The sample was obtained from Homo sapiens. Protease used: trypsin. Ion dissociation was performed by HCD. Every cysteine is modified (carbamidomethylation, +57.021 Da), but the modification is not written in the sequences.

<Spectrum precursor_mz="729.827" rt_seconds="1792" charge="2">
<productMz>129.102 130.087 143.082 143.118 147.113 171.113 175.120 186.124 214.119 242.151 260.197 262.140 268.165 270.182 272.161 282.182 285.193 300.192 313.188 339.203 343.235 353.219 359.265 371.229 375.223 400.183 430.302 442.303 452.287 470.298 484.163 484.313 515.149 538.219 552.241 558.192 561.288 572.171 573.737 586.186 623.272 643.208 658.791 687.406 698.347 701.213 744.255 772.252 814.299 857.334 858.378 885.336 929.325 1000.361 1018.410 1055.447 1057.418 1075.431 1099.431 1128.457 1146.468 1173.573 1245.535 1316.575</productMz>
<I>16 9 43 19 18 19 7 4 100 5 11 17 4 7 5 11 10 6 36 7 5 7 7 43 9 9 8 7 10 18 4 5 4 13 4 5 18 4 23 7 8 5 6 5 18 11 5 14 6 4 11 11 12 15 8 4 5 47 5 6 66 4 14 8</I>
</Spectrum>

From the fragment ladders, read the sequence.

Precursor (2+) at m/z 729.827: neutral mass 1457.639 Da.

y ions read from the C-terminal end; the starting point is water plus a proton (19.018):
y1 147.113: +128.095 = K
y2 262.140: +115.027 = D
y3 375.223: +113.083 = L/I
y(n) 561.288: +186.065 = a gap that may be W, or A + D, or E + G (this step gives no order)
y(n) 698.347: +137.059 = H
y(n) 858.378: +160.031 = C(+57.02)
y(n) 1018.410: +160.032 = C(+57.02)
y(n) 1075.431: +57.021 = G
y(n) 1146.468: +71.037 = A
y(n) 1245.535: +99.067 = V
y(n) 1316.575: +71.040 = A
Between the last y ion and the whole peptide (MH+): 142.07 = perhaps A + A

b series, read from the N-terminus, beginning at a proton (1.007):
b(n) 143.082: +142.075 = perhaps A + A
b(n) 214.119: +71.037 = A
b(n) 313.188: +99.069 = V

So far the sequence reads <gap 142.075>AVAGCCH<gap 186.065>LDK, with masses in place of the unread parts. I and L are not distinguished.

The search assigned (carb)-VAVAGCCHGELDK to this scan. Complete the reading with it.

The gap of 142.075 is (carb)-V, calculated 142.074.
The gap of 186.065 is GE, calculated 186.064.
Its calculated mass is 1457.639 Da, and the precursor gives 1457.639.

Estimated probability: 99%
Fragment ions:
mz,ion
129.102,y1-H2O
130.087,y1-NH3
143.082,b1
143.118,int(AV-CO)
147.113,y1
171.113,int(AV)
186.124,a2
214.119,b2
242.151,int(AVA)
262.140,y2
285.193,a3
313.188,b3
375.223,y3
484.163,int(CHGE)
515.149,int(GCCH)
538.219,y9^2
561.288,y5
573.737,y10^2
623.272,y11^2
658.791,y12^2
698.347,y6
858.378,y7
1018.410,y8
1057.418,y9-H2O
1075.431,y9
1128.457,y10-H2O
1146.468,y10
1245.535,y11
1316.575,y12